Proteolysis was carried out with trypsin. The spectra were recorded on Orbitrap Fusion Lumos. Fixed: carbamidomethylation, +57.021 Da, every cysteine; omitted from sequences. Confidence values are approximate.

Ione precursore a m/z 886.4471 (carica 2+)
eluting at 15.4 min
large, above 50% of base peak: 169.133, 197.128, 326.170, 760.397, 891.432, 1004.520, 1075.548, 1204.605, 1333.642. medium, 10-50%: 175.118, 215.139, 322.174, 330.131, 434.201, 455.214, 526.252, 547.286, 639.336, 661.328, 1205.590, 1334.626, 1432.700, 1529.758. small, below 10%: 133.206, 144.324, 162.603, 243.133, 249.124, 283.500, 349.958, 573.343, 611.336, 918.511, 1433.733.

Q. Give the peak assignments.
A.
169.133: internal-PV-28
175.118: y1
197.128: internal-PV
215.139: a2
243.133: b2
322.174: b3-18
326.170: internal-PVE
330.131: internal-EEA
434.201: y4
455.214: internal-PVEE
526.252: internal-PVEEA
547.286: y5
639.336: internal-PVEEAL
661.328: y6
760.397: y7
891.432: y8
1004.520: y9
1075.548: y10
1204.605: y11
1333.642: y12
1432.700: y13
1529.758: y14

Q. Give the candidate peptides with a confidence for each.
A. ELPVEEALMVNLGSDR (99%)